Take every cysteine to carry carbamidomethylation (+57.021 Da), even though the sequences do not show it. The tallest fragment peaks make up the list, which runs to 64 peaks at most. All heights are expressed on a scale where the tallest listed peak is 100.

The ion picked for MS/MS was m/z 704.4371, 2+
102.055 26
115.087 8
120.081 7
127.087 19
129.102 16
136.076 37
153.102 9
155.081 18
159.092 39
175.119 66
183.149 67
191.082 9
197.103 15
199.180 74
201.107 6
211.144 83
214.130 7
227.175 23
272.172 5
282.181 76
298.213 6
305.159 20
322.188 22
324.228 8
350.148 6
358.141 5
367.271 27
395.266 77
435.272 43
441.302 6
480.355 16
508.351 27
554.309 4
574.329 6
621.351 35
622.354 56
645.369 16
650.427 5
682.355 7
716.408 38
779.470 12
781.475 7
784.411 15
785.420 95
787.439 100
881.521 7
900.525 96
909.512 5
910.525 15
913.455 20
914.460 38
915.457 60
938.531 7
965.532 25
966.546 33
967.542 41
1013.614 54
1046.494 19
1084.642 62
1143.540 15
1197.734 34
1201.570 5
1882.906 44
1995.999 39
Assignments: 175.12 y1 | 574.33 y5 | 645.37 y6 | 716.41 y7 | 787.44 y8 | 900.53 y9 | 1013.61 y10 | 1084.64 y11 | 1197.73 y12 | 211.14 b2 | 324.23 b3 | 395.27 b4 | 508.35 b5 | 183.15 a2 | 367.27 a4 | 480.36 a5 | 282.18 internal PIA | 298.21 internal IAI
Best hit: IPIAILAAAQSAIR
P(correct): 99%
Modifications: none; Theoretical neutral mass: 1406.8609 Da; Precursor error: -0.9 ppm; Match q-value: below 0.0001; Observed mass: 1406.860 Da

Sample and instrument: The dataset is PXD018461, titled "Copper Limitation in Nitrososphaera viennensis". Sample species: Nitrososphaera viennensis EN76. The sample: strain: EN76; material: cells; treatment: copper limitation (TETA chelator); time: 13 days; extract: TRIzol protein extract. Protease: trypsin. Instrument | Q Exactive Plus. Fragment m/z values are singly charged equivalents where a charge could be assigned, and as recorded otherwise.